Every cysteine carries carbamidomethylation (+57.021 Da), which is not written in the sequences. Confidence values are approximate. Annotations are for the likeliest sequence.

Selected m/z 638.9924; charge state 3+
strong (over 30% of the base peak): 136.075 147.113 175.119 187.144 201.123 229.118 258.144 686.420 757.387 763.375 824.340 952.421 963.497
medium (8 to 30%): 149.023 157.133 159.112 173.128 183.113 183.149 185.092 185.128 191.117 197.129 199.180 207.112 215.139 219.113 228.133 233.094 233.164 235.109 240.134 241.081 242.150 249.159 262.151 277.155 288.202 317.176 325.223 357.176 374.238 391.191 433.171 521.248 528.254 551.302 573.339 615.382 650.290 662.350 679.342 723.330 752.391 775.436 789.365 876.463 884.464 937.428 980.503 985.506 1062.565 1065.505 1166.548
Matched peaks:
- y1 +K, 147.113
- y3 +VQ, 374.238
- y5 +LQ, 615.382
- y6 +A, 686.420
- b2 +DI, 229.118
- b3 +Q, 357.176
- y2-NH3, 258.144
- a2, 201.123
Best candidate: DIQEEEDLASVALQVQK (0.90)
Modified residues: none
Monoisotopic mass: 1913.9582 Da
Matched intensity: 19%
Bonds covered: 6 of 16
From protein: Putative pur-alpha (G4VH00)
Position in protein: 30-46
Organism: Schistosoma mansoni
Order not fixed by the main ion series: D1-I2, E4-V11, L13-Q14, V15-Q16

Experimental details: Derived from Schistosoma mansoni. Experimental condition: material: male head; time: adult, 45 days after mouse infection; sex: male. Proteins were cut into peptides with trypsin.